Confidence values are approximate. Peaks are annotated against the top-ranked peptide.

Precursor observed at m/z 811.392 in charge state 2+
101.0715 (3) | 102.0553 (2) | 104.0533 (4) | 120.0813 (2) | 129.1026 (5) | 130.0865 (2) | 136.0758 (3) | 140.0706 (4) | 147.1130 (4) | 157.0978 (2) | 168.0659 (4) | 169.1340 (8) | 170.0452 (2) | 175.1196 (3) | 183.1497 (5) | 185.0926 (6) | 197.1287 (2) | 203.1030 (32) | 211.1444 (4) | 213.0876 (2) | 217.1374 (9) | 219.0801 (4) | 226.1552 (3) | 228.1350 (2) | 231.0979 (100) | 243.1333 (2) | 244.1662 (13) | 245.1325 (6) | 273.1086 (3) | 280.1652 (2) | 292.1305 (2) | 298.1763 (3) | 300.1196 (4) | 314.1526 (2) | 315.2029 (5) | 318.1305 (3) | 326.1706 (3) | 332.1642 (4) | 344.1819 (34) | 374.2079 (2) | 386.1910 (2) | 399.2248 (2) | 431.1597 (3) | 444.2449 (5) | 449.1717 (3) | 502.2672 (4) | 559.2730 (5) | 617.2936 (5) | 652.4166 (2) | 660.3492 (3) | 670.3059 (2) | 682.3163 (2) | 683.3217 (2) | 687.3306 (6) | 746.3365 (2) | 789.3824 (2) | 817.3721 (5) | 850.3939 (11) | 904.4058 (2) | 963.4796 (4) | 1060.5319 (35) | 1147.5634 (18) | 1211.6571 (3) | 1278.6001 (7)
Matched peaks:
b2: 231.0979
y9: 1060.5319
b3: 344.1819
a2: 203.1030
y10: 1147.5634
y2: 244.1662
y7: 850.3939
internal IM-CO: 217.1374
y11: 1278.6001
y6: 687.3306
internal SP: 185.0926
internal IM: 245.1325
y4: 444.2449
internal PL-CO: 183.1497
internal PLYQD: 617.2936
y5: 559.2730
y3: 315.2029
y1-H2O: 129.1026
internal IMS: 332.1642
internal PL: 211.1444
internal MS: 219.0801
immonium M: 104.0533
internal PLYQ: 502.2672
y1: 147.1130
y8: 963.4796
y2-H2O: 226.1552
immonium Y: 136.0758
b3-H2O: 326.1706
y3-NH3: 298.1763
immonium Q: 101.0715
y6-NH3: 670.3059
b2-H2O: 213.0876
internal PLYQDE: 746.3365
internal PLY: 374.2079
internal EI: 243.1333
internal YQ: 292.1305
y1-NH3: 130.0865
immonium E: 102.0553
internal IMS-H2O: 314.1526
internal SP-CO: 157.0978
Top candidate: TEIMSPLYQDEAPK
How sure: secure
Chemical formula: C71H112N16O25S
Calculated monoisotopic mass: 1620.7705 Da
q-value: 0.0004
Protein match: pre-rRNA 2'-O-ribose RNA methyltransferase FTSJ3 (FTSJ3, Q8IY81)
Protein positions: 580-593
Precursor neutral mass: 1620.769 Da
Order taken from the database: T1-E2

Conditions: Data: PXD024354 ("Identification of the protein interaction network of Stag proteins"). The material is from Homo sapiens. Sample conditions: strain: HCT116 RAD21-mAID-mClover OsTIR1; material: chromatin-bound protein immunoprecipitate. Proteolysis: trypsin. MS instrument: Q Exactive. Peaks come from MaxQuant's processed lists, in which most multiply charged fragments are given as 1+.